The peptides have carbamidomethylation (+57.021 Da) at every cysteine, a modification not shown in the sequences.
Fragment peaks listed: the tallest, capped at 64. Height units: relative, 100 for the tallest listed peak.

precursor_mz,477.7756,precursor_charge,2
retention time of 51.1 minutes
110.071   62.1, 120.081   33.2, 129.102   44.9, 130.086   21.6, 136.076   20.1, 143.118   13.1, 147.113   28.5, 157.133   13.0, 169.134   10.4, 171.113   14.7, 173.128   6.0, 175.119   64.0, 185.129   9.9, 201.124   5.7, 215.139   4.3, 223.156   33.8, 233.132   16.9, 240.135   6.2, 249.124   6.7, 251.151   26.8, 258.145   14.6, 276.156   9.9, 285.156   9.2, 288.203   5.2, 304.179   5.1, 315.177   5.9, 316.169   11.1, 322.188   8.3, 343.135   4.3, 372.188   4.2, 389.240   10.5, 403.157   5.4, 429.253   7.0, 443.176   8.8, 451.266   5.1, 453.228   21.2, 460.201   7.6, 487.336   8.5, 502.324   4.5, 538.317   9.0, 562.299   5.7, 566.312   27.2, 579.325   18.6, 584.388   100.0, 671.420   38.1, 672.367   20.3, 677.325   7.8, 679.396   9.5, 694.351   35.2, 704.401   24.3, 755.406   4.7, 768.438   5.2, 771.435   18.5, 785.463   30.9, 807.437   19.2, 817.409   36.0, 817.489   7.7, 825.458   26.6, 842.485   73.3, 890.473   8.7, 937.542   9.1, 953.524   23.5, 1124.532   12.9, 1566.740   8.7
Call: HLAMILEK
Estimated probability: 99%
Modified residues: none
Chemical formula: C43H75N11O11S
Precursor mass error: -0.2 ppm
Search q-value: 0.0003
Precursor neutral mass: 953.537 Da
Fragment annotation: y(1) = 147.113 | y(2) = 276.156 | y(3) = 389.240 | y(4) = 502.324 | y(6) = 704.401 | y(7) = 817.489 | b(2) = 251.151 | b(3) = 322.188 | b(4) = 453.228 | b(5) = 566.312 | b(6) = 679.396 | y(1)-H2O = 129.102 | y(1)-NH3 = 130.086 | y(2)-H2O = 258.145 | b(3)-H2O = 304.179 | a(2) = 223.156 | a(5) = 538.317 | internal LAM = 316.169 | internal LAMI = 429.253 | immonium H = 110.071

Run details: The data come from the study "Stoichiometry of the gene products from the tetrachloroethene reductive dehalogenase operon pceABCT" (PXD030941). Proteolytic enzyme: trypsin. The instrument was Orbitrap Exploris 480.